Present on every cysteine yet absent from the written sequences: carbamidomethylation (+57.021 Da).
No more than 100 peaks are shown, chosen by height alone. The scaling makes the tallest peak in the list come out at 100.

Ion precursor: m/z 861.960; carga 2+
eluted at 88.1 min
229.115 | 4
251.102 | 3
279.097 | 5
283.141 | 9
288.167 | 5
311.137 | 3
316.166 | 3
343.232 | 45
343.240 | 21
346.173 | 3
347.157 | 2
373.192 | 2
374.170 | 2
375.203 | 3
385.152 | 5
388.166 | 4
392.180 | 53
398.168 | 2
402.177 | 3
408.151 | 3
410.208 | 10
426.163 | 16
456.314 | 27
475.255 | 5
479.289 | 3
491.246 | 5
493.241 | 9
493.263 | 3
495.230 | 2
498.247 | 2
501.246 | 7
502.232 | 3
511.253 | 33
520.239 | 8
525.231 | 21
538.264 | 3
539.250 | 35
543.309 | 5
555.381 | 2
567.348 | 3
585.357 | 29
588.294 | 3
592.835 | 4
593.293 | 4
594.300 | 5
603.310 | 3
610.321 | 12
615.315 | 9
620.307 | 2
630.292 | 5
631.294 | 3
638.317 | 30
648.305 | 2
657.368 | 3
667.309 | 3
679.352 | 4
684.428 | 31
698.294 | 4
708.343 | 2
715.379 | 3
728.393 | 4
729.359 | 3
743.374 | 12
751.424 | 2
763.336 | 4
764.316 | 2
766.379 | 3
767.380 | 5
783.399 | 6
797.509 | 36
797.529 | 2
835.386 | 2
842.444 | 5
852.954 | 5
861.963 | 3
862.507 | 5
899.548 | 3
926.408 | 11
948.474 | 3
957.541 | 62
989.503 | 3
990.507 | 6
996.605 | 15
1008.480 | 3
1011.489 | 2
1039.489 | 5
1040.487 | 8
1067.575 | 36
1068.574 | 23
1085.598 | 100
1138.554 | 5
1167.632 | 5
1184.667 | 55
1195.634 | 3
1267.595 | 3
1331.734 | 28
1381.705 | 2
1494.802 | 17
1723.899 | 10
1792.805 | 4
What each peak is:
343.232: y3
456.314: y4
585.357: y5
684.428: y6
797.509: y7
957.541: y8
1085.598: y9
543.309: y9++
1184.667: y10
592.835: y10++
1331.734: y11
1494.802: y12
229.115: b2
392.180: b3
539.250: b4
638.317: b5
766.379: b6
926.408: b7
1039.489: b8
1138.554: b9
1267.595: b10
567.348: y5-H2O
1067.575: y9-H2O
1167.632: y10-NH3
657.368: y11-H2O++
374.170: b3-H2O
620.307: b5-H2O
511.253: a4
610.321: a5
1011.489: a8
852.954: prec-H2O++
251.102: internal DY-CO
279.097: internal DY
283.141: internal YF-CO
311.137: internal YF
373.192: internal CIV
375.203: internal FVQ
388.166: internal VQC
402.177: internal QCI
410.208: internal YFV
426.163: internal DYF
501.246: internal VQCI
502.232: internal CIVE
525.231: internal DYFV
538.264: internal YFVQ
1068.574: y9-H2O isotope
First choice: IDYFVQCIVELPVK
ID confidence: firm
Next best: none
PTMs: only the fixed ones
Elemental formula: C81H127N17O22S
Precursor neutral mass: 1721.905 Da
Residues whose order the peaks leave open: I1-D2, P12-K14

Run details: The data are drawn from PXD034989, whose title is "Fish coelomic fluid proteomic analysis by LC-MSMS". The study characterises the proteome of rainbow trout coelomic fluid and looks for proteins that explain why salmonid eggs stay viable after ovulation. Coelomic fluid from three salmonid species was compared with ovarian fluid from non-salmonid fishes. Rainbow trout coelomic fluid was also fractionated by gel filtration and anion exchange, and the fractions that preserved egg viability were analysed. Enzyme used for proteolysis: trypsin. Instrument for these spectra: timsTOF Pro.